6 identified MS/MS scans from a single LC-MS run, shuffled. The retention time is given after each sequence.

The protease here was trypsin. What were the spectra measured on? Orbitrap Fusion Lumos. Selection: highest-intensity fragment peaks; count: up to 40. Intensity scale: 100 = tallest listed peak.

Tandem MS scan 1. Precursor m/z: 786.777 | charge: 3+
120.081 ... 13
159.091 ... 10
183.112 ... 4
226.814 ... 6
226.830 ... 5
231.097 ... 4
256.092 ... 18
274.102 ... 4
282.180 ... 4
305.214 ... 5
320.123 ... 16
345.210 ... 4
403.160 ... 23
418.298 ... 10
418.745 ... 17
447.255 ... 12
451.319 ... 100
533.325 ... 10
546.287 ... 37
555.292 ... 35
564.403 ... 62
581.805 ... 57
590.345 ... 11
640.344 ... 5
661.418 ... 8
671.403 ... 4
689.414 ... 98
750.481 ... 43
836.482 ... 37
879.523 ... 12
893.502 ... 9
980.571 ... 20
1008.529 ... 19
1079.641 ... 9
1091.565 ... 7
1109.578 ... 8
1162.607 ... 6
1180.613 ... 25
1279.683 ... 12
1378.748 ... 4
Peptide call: (tmtpro)-IDGVFGDTAVVTEWLK(tmtpro) - 99%
Peak labels:
120.081 ... 13 "immonium F"
159.091 ... 10 "immonium W"
183.112 ... 4 "?"
226.814 ... 6 "?"
226.830 ... 5 "?"
231.097 ... 4 "int TE"
256.092 ... 18 "int GDT-H2O"
274.102 ... 4 "int GDT"
282.180 ... 4 "?"
305.214 ... 5 "tag ion"
320.123 ... 16 "int FGD"
345.210 ... 4 "?"
403.160 ... 23 "?"
418.298 ... 10 "b1"
418.745 ... 17 "?"
447.255 ... 12 "?"
451.319 ... 100 "y1"
533.325 ... 10 "b2"
546.287 ... 37 "?"
555.292 ... 35 "?"
564.403 ... 62 "y2"
581.805 ... 57 "?"
590.345 ... 11 "b3"
640.344 ... 5 "?"
661.418 ... 8 "a4"
671.403 ... 4 "b4-H2O"
689.414 ... 98 "b4"
750.481 ... 43 "y3"
836.482 ... 37 "b5"
879.523 ... 12 "y4"
893.502 ... 9 "b6"
980.571 ... 20 "y5"
1008.529 ... 19 "b7"
1079.641 ... 9 "y6"
1091.565 ... 7 "b8-H2O"
1109.578 ... 8 "b8"
1162.607 ... 6 "b9-H2O"
1180.613 ... 25 "b9"
1279.683 ... 12 "b10"
1378.748 ... 4 "b11"
RT: 92.8 min

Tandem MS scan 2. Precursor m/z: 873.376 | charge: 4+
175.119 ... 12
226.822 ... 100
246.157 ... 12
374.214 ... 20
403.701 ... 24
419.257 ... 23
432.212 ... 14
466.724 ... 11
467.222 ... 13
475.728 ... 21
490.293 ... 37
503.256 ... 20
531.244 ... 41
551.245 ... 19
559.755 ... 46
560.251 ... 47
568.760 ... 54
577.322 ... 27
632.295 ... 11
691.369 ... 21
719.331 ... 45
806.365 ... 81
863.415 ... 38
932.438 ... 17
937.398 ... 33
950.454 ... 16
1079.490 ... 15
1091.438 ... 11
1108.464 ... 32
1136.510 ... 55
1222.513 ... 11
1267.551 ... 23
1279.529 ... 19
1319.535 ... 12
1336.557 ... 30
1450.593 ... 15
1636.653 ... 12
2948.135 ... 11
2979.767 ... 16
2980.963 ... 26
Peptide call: (tmtpro)-NASNDGSEGMLGAGTGMDANGGNGNMSSEEQAR - 99%
Peak labels:
175.119 ... 12 "y1"
226.822 ... 100 "?"
246.157 ... 12 "y2"
374.214 ... 20 "y3"
403.701 ... 24 "?"
419.257 ... 23 "b1"
432.212 ... 14 "?"
466.724 ... 11 "?"
467.222 ... 13 "?"
475.728 ... 21 "?"
490.293 ... 37 "b2"
503.256 ... 20 "y4"
531.244 ... 41 "?"
551.245 ... 19 "?"
559.755 ... 46 "?"
560.251 ... 47 "?"
568.760 ... 54 "?"
577.322 ... 27 "b3"
632.295 ... 11 "y5"
691.369 ... 21 "b4"
719.331 ... 45 "y6"
806.365 ... 81 "y7"
863.415 ... 38 "b6"
932.438 ... 17 "b7-H2O"
937.398 ... 33 "y8"
950.454 ... 16 "b7"
1079.490 ... 15 "b8"
1091.438 ... 11 "y10-NH3"
1108.464 ... 32 "y10"
1136.510 ... 55 "b9"
1222.513 ... 11 "y11"
1267.551 ... 23 "b10"
1279.529 ... 19 "y12"
1319.535 ... 12 "y13-NH3"
1336.557 ... 30 "y13"
1450.593 ... 15 "y14"
1636.653 ... 12 "y16"
2948.135 ... 11 "?"
2979.767 ... 16 "?"
2980.963 ... 26 "?"
RT: 51.5 min

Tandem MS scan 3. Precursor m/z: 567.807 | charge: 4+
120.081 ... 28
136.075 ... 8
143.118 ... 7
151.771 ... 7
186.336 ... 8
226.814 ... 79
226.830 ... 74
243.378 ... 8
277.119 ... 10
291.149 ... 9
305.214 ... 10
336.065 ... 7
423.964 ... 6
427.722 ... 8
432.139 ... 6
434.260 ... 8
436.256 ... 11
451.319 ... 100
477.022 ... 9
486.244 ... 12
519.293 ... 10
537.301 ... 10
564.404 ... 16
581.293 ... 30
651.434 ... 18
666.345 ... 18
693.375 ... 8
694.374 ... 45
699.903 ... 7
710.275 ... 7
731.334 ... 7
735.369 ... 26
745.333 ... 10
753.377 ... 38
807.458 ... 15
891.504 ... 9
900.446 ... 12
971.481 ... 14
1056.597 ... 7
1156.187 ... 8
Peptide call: (tmtpro)-MTESFAQLFEESLK(tmtpro) - 99%
Peak labels:
120.081 ... 28 "immonium F"
136.075 ... 8 "?"
143.118 ... 7 "?"
151.771 ... 7 "?"
186.336 ... 8 "?"
226.814 ... 79 "?"
226.830 ... 74 "?"
243.378 ... 8 "?"
277.119 ... 10 "int FE"
291.149 ... 9 "?"
305.214 ... 10 "tag ion"
336.065 ... 7 "?"
423.964 ... 6 "?"
427.722 ... 8 "?"
432.139 ... 6 "?"
434.260 ... 8 "?"
436.256 ... 11 "b1"
451.319 ... 100 "y1"
477.022 ... 9 "?"
486.244 ... 12 "?"
519.293 ... 10 "b2-H2O"
537.301 ... 10 "b2"
564.404 ... 16 "y2"
581.293 ... 30 "?"
651.434 ... 18 "y3"
666.345 ... 18 "b3"
693.375 ... 8 "?"
694.374 ... 45 "?"
699.903 ... 7 "?"
710.275 ... 7 "?"
731.334 ... 7 "?"
735.369 ... 26 "b4-H2O"
745.333 ... 10 "?"
753.377 ... 38 "b4"
807.458 ... 15 "?"
891.504 ... 9 "y5-H2O"
900.446 ... 12 "b5"
971.481 ... 14 "b6"
1056.597 ... 7 "y6"
1156.187 ... 8 "?"
RT: 92.7 min

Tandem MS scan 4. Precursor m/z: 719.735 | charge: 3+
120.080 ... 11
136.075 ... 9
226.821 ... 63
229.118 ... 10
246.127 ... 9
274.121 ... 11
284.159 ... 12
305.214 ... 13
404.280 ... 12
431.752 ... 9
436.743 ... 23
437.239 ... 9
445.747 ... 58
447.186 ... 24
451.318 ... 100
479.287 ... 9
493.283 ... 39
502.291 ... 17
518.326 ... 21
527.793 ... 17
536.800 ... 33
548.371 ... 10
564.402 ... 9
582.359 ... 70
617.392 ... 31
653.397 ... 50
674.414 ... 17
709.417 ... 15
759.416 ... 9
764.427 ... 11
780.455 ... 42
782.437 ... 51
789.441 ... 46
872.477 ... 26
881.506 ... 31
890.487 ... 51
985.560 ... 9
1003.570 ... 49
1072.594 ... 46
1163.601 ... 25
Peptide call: (tmtpro)-VNVGDTLC(cam)IVEAMK(tmtpro) - 99%
Peak labels:
120.080 ... 11 "?"
136.075 ... 9 "?"
226.821 ... 63 "?"
229.118 ... 10 "int VE"
246.127 ... 9 "int LC(cam)-CO"
274.121 ... 11 "int LC(cam)"
284.159 ... 12 "?"
305.214 ... 13 "tag ion"
404.280 ... 12 "b1"
431.752 ... 9 "?"
436.743 ... 23 "?"
437.239 ... 9 "?"
445.747 ... 58 "?"
447.186 ... 24 "?"
451.318 ... 100 "y1"
479.287 ... 9 "?"
493.283 ... 39 "?"
502.291 ... 17 "?"
518.326 ... 21 "b2"
527.793 ... 17 "?"
536.800 ... 33 "?"
548.371 ... 10 "?"
564.402 ... 9 "?"
582.359 ... 70 "y2"
617.392 ... 31 "b3"
653.397 ... 50 "y3"
674.414 ... 17 "b4"
709.417 ... 15 "?"
759.416 ... 9 "?"
764.427 ... 11 "y4-H2O"
780.455 ... 42 "?"
782.437 ... 51 "y4"
789.441 ... 46 "b5"
872.477 ... 26 "b6-H2O"
881.506 ... 31 "y5"
890.487 ... 51 "b6"
985.560 ... 9 "b7-H2O"
1003.570 ... 49 "b7"
1072.594 ... 46 "?"
1163.601 ... 25 "b8"
RT: 87.8 min

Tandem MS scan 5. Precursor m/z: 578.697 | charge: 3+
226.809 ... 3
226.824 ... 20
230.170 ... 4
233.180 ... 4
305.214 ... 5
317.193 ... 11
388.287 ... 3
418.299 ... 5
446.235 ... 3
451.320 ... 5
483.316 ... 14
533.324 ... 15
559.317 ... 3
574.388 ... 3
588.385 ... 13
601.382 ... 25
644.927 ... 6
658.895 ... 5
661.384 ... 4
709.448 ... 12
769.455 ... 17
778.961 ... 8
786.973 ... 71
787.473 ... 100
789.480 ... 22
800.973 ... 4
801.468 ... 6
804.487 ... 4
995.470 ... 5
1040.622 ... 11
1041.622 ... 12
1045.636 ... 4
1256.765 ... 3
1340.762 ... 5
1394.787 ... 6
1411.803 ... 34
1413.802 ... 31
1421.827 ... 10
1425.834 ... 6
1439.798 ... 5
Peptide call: (tmtpro)-LDK(tmtpro)PLLEAAR - 99%
Peak labels:
226.809 ... 3 "?"
226.824 ... 20 "?"
230.170 ... 4 "?"
233.180 ... 4 "?"
305.214 ... 5 "tag ion"
317.193 ... 11 "y3"
388.287 ... 3 "?"
418.299 ... 5 "b1"
446.235 ... 3 "y4"
451.320 ... 5 "?"
483.316 ... 14 "b3²⁺"
533.324 ... 15 "b2"
559.317 ... 3 "y5"
574.388 ... 3 "?"
588.385 ... 13 "b5²⁺"
601.382 ... 25 "y8²⁺"
644.927 ... 6 "b6²⁺"
658.895 ... 5 "y9²⁺"
661.384 ... 4 "?"
709.448 ... 12 "b7²⁺"
769.455 ... 17 "y7"
778.961 ... 8 "?"
786.973 ... 71 "?"
787.473 ... 100 "?"
789.480 ... 22 "?"
800.973 ... 4 "?"
801.468 ... 6 "?"
804.487 ... 4 "?"
995.470 ... 5 "?"
1040.622 ... 11 "?"
1041.622 ... 12 "?"
1045.636 ... 4 "?"
1256.765 ... 3 "?"
1340.762 ... 5 "?"
1394.787 ... 6 "?"
1411.803 ... 34 "?"
1413.802 ... 31 "?"
1421.827 ... 10 "?"
1425.834 ... 6 "?"
1439.798 ... 5 "?"
RT: 65.0 min

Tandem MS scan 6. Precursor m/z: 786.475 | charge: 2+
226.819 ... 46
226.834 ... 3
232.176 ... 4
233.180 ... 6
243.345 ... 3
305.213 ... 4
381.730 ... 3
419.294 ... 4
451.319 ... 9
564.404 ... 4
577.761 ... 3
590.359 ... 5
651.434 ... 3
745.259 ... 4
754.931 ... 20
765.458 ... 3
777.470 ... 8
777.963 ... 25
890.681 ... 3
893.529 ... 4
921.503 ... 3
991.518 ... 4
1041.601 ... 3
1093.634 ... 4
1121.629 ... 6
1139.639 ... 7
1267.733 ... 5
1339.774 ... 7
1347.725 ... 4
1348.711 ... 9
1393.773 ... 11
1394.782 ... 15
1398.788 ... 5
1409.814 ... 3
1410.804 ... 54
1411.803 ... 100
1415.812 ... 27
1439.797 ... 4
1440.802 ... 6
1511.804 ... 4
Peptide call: (tmtpro)-REISMSIK(tmtpro) - 95%
Peak labels:
226.819 ... 46 "?"
226.834 ... 3 "?"
232.176 ... 4 "?"
233.180 ... 6 "?"
243.345 ... 3 "?"
305.213 ... 4 "tag ion"
381.730 ... 3 "?"
419.294 ... 4 "?"
451.319 ... 9 "y1"
564.404 ... 4 "y2"
577.761 ... 3 "?"
590.359 ... 5 "b2"
651.434 ... 3 "y3"
745.259 ... 4 "?"
754.931 ... 20 "?"
765.458 ... 3 "y4-NH3"
777.470 ... 8 "precursor-H2O²⁺"
777.963 ... 25 "precursor-NH3²⁺"
890.681 ... 3 "?"
893.529 ... 4 "?"
921.503 ... 3 "b5"
991.518 ... 4 "b6-NH3"
1041.601 ... 3 "?"
1093.634 ... 4 "y7-H2O"
1121.629 ... 6 "b7"
1139.639 ... 7 "?"
1267.733 ... 5 "?"
1339.774 ... 7 "?"
1347.725 ... 4 "?"
1348.711 ... 9 "?"
1393.773 ... 11 "?"
1394.782 ... 15 "?"
1398.788 ... 5 "?"
1409.814 ... 3 "?"
1410.804 ... 54 "?"
1411.803 ... 100 "?"
1415.812 ... 27 "?"
1439.797 ... 4 "?"
1440.802 ... 6 "?"
1511.804 ... 4 "?"
RT: 54.5 min